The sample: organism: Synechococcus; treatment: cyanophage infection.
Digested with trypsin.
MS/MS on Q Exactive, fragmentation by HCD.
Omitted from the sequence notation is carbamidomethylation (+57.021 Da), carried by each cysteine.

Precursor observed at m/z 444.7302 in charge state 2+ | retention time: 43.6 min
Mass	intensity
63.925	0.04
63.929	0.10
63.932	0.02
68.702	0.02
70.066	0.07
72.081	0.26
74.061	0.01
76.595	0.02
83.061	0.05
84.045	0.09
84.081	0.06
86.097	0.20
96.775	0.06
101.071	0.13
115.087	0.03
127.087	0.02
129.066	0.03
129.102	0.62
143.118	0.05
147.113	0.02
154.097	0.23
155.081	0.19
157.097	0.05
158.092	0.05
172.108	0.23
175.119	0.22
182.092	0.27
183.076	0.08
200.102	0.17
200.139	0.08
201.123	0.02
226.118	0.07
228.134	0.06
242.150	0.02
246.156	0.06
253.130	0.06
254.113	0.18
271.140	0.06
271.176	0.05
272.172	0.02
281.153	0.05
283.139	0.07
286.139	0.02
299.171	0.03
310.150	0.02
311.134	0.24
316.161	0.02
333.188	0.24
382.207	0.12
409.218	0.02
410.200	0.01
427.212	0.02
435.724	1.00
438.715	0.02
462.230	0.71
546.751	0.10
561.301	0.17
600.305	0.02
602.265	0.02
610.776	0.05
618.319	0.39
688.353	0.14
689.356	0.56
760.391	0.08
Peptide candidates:
1) QAAGVESAR [99%]
Modifications: none | Precursor mass error: -0.3 ppm | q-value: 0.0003 | Measured neutral mass: 887.446 Da | Termini: one end was not made by the enzyme
Ions assigned: 435.724: prec-H2O++ | 462.230: y4 | 129.102: int(GV-CO) | 689.356: y7 | 618.319: y6 | 182.092: b2-H2O | 72.081: imm. V | 333.188: y3 | 311.134: b4-NH3 | 172.108: a2 | 175.119: y1 | 254.113: b3-NH3 | 200.102: b2 | 561.301: y5 | 101.071: a1 | 84.045: imm. E-H2O | 760.391: y8 | 183.076: b2-NH3 | 271.140: b3 | 253.130: b3-H2O | 246.156: y2 | 228.134: int(AGV) | 281.153: y5++ | 157.097: int(GV) | 158.092: y1-NH3 | 129.066: int(AG) | 299.171: int(AAGV) | 310.150: b4-H2O | 316.161: y3-NH3 | 409.218: b5-H2O | 600.305: y6-H2O | 286.139: int(GVE) | 410.200: b5-NH3